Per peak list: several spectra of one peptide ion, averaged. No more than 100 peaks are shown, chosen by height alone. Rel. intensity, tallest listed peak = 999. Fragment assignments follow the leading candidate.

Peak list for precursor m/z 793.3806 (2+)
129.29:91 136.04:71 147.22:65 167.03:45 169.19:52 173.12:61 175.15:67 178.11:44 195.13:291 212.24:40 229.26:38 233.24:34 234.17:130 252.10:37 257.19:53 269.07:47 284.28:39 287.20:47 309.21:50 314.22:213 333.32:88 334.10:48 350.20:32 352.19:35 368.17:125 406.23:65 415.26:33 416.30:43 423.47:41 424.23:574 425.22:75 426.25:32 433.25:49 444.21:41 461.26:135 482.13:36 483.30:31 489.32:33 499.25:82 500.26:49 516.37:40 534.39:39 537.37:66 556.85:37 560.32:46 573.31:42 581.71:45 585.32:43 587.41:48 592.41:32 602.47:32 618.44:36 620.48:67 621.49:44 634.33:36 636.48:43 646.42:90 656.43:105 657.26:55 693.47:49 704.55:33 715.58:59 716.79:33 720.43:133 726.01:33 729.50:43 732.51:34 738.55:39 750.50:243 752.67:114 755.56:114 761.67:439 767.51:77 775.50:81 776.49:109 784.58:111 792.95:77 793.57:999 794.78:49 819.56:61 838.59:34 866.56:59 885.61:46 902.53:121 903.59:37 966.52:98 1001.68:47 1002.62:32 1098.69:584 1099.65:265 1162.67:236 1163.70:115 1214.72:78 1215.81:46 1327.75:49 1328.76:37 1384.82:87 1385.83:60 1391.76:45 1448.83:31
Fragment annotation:
175.15	y(1) +R
720.43	y(6)
819.56	y(7) +V
966.52	y(8) +F
1162.67	y(10) +PV
1391.76	y(13) +GGD
1448.83	y(14) +G
195.13	b(2) +HG
252.10	b(3) +G
309.21	b(4) +G
424.23	b(5) +D
620.48	b(7) +PV
767.51	b(8) +F
866.56	b(9) +V
433.25	y(3)-NH3
646.42	y(5)-NH3
178.11	b(2)-NH3
234.17	b(3)-H2O
406.23	b(5)-H2O
602.47	b(7)-H2O
592.41	a(7)
784.58	parent-H2O++
425.22	b(5) isotope
1163.70	y(10) isotope
Putative peptide: HGGGDPVFVGVNM[Oxidation]QR - 99%
Bond coverage: 9 of 14 | Residues the ladder does not order: P6-V7, G10-Q14

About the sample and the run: The sample under study is from Zea mays. Fragmentation method: HCD. Fragment m/z values are accurate only to about 0.5.